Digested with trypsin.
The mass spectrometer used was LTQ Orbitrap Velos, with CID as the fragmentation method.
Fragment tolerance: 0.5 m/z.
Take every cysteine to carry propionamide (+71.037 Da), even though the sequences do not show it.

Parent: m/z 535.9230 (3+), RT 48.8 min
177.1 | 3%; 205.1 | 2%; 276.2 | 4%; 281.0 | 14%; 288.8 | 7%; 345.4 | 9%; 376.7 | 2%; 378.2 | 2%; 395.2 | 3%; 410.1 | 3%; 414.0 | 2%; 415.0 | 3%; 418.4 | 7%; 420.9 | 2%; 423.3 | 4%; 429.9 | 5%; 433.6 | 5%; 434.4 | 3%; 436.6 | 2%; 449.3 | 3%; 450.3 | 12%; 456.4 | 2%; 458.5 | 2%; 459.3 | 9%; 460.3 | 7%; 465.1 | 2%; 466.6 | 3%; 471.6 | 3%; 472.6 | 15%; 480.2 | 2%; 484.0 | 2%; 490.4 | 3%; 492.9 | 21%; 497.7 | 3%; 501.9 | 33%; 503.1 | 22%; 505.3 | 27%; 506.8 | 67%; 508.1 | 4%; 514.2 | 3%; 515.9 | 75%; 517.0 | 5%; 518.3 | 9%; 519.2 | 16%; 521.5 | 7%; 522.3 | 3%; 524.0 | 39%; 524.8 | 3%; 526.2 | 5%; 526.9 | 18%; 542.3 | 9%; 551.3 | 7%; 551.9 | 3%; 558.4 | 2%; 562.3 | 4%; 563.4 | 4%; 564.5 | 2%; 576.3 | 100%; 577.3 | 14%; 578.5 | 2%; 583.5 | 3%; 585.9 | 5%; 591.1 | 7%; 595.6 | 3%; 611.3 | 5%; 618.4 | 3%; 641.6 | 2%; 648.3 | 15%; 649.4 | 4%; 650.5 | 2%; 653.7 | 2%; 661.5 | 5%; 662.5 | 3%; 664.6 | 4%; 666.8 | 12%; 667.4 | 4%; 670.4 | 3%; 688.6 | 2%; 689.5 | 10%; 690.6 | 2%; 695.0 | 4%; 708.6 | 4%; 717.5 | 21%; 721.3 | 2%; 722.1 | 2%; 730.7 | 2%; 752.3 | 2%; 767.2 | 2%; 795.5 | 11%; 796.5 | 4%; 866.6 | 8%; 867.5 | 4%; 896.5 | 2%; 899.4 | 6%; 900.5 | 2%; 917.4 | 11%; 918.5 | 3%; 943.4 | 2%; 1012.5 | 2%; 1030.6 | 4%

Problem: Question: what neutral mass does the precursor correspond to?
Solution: With 1.00728 as the proton mass, (m/z − 1.00728) × 3 = 1604.747 Da.

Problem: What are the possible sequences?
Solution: {"GDTPHFDFIASEAAK": 0.99}

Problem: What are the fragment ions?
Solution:
| m/z | ion |
|---|---|
| 345.4 | y7++ |
| 418.4 | y4 |
| 450.3 | b8-H2O++ |
| 459.3 | b8++ |
| 505.3 | y5 |
| 506.8 | b9-H2O++ |
| 515.9 | b9++ |
| 542.3 | b10-H2O++ |
| 576.3 | y6 |
| 577.3 | y6 isotope |
| 666.8 | y12++ |
| 689.5 | y7 |
| 690.6 | y7 isotope |
| 717.5 | y13++ |
| 917.4 | b8 |
| 918.5 | b8 isotope |
| 1030.6 | b9 |

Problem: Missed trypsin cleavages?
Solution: None.

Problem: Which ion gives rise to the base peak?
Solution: At m/z 576.3: y6, corresponding to the last 6 residues (ASEAAK), charge 1+.

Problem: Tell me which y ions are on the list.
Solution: y4, y5, y6, y7, y12 and y13.

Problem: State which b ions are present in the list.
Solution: b8 and b9.